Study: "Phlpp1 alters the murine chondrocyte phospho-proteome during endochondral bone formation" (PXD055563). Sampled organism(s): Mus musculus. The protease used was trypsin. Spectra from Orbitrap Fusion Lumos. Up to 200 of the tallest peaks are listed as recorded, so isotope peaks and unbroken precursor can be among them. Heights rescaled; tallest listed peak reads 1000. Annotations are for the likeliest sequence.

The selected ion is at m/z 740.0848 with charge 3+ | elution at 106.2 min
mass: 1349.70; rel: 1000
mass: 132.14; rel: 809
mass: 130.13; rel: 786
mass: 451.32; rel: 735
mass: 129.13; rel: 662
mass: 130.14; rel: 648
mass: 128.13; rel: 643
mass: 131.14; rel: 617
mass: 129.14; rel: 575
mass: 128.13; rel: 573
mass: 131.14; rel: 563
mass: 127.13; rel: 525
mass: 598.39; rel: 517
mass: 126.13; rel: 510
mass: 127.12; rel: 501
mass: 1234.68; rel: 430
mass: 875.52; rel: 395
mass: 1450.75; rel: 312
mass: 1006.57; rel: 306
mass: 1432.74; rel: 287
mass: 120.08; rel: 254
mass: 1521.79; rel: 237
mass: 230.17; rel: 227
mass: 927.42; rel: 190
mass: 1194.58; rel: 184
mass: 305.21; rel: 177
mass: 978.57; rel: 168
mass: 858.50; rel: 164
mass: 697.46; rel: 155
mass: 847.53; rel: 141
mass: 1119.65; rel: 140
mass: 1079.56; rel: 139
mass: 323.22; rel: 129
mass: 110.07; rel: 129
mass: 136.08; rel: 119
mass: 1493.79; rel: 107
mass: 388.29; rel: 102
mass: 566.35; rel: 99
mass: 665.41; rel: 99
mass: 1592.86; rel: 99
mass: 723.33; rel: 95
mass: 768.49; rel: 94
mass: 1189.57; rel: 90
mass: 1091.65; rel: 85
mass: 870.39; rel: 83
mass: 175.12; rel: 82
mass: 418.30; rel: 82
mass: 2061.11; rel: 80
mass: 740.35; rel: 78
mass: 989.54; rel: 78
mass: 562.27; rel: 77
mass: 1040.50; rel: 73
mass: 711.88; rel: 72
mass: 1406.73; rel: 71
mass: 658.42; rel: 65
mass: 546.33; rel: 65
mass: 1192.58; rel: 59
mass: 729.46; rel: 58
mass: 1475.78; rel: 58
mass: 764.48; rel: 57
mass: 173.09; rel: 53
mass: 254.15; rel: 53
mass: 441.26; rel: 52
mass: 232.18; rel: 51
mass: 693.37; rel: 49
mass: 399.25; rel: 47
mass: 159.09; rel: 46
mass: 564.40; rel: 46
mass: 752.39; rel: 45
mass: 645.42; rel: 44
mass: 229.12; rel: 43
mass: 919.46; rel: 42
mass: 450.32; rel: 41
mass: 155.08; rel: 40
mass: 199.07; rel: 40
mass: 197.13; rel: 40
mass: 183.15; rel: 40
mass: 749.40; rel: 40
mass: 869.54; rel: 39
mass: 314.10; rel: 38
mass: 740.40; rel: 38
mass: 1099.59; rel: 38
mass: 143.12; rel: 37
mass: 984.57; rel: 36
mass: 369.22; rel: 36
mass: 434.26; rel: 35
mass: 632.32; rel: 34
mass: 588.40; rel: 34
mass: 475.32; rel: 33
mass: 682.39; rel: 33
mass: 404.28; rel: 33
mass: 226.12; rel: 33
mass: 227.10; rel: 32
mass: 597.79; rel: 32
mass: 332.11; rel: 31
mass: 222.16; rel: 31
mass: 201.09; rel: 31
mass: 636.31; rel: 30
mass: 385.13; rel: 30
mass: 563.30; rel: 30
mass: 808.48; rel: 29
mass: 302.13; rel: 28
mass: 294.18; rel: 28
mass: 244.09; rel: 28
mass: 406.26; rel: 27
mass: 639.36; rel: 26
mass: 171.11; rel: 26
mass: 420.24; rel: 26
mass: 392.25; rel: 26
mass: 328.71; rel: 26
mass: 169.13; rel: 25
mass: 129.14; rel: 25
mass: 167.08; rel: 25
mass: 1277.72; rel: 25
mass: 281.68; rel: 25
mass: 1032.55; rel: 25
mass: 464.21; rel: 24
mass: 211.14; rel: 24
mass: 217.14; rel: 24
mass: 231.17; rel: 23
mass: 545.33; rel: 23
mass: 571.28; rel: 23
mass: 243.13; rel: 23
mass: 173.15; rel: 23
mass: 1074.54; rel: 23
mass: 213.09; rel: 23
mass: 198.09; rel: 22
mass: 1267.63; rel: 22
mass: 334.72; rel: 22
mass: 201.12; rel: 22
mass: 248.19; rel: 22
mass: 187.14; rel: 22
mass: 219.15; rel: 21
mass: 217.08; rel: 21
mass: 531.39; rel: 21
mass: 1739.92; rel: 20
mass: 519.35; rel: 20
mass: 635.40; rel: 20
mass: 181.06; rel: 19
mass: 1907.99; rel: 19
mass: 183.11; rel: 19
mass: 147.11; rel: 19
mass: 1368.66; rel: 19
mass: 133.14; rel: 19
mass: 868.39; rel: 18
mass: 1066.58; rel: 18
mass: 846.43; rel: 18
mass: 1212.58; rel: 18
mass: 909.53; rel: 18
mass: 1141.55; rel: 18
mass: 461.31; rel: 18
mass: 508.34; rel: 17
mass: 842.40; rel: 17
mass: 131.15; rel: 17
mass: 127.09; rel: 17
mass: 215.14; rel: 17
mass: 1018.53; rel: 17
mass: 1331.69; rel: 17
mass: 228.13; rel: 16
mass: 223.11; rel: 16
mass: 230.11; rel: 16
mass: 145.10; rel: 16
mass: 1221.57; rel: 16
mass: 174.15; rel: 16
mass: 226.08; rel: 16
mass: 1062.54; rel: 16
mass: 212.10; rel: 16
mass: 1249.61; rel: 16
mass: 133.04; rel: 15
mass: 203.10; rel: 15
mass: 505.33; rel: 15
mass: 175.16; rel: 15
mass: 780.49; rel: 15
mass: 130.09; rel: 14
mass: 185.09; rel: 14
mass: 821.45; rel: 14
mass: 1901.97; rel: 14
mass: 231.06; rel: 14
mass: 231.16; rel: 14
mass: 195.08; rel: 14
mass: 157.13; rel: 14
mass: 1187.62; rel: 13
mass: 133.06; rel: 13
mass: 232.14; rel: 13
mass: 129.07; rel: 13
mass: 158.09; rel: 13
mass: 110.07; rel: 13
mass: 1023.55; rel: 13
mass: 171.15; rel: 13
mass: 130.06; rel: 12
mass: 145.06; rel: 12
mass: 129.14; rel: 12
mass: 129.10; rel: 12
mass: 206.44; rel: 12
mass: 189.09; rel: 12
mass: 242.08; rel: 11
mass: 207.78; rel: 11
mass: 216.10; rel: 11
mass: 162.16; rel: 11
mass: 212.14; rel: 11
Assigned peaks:
  451.32 y1
  598.39 y2
  697.46 y3
  768.49 y4
  869.54 y5
  984.57 y6
  1099.59 y7
  231.16 b1^2
  281.68 b2^2
  875.52 b5
  1006.57 b6
  1119.65 b7
  1234.68 b8
  1349.70 b9
  1450.75 b10
  1521.79 b11
  1739.92 y13-18
  545.33 b2-17
  658.42 b3-17
  729.46 b4-17
  858.50 b5-17
  989.54 b6-17
  1331.69 b9-18
  1432.74 b10-18
  752.39 b11-18^2
  847.53 a5
  978.57 a6
  1091.65 a7
  1493.79 a11
  143.12 AV-28 internal
  145.10 TA-28 internal
  155.08 TA-18 internal
  171.11 AV internal
  173.09 TA internal
  187.14 TL-28 internal
  189.09 DT-28 internal
  197.13 TL-18 internal
  199.07 DT-18 internal
  201.09 AE internal
  201.12 ID-28 internal
  215.14 TL internal
  217.08 DT internal
  229.12 ID internal
  231.06 DD internal
  314.10 DDT-18 internal
  332.11 DDT internal
  120.08 imm F
  305.21 tag ion
  126.13 reporter
  127.12 reporter
  127.13 reporter
  128.13 reporter
  128.13 reporter
  129.13 reporter
  129.14 reporter
  129.14 reporter
  129.14 reporter
  130.13 reporter
  130.14 reporter
  131.14 reporter
  131.14 reporter
  131.15 reporter
  132.14 reporter
  133.14 reporter
Assignment: [TMTpro]-RTLAEMIDDTAVFK[TMTpro]
Confidence: 99%
Mods: a TMTpro tag on the N-terminus and a TMTpro tag on K14
Molecular formula: C86[13C]14H166N20[15N]4O29S
Calculated mass: 2217.2324 Da
Error: +0.1 ppm
Source protein: Inhibitor of nuclear factor kappa-B kinase-interacting protein (Ikbip, Q9DBZ1)
Location: 158-171
Protein's organism: Mus musculus
Residues the ladder does not order: L3-E5